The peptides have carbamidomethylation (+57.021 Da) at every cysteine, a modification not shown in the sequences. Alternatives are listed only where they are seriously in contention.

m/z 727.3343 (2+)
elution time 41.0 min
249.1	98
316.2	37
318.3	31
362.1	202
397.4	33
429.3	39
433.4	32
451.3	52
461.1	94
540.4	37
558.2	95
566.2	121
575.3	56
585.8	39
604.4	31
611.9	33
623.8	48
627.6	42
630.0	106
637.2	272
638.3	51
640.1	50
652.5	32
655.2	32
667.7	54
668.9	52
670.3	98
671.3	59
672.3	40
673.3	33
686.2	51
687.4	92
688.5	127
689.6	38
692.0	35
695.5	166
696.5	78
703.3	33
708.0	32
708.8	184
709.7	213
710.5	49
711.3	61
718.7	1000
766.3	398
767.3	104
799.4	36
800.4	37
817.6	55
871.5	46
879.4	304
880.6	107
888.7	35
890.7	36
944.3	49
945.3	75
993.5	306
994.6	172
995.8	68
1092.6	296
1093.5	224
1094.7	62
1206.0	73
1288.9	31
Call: M[+15.9949]TIVNLEADM[+15.9949]ER
Assignment confidence: 0.99
Elemental formula: C58H100N16O23S2
Cleavages seen: 8 of 11
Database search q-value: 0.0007
Neutral mass: 1452.654 Da
Residues the ladder does not order: M1-T2, M10-R12
Assignments:
718.7: prec-H2O(2+)
766.3: y6
993.5: y8
879.4: y7
1092.6: y9
637.2: y5
1093.5: y9 iso1
362.1: b3
994.6: y8 iso1
688.5: b6
566.2: y4
767.3: y6 iso1
670.3: b6-H2O
249.1: b2
558.2: b5-NH3
461.1: b4
575.3: b5
817.6: b7
451.3: y3
638.3: y5 iso1
871.5: b8-NH3
689.6: b6 iso1
800.4: b7-NH3
799.4: b7-H2O

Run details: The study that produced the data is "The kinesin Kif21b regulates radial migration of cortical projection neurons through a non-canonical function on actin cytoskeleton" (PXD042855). This sample is of Mus musculus origin. Proteolysis: trypsin. Precursors were fragmented using CID; instrument: Orbitrap Exploris 480. The fragment scans are low resolution (about ±0.5 m/z).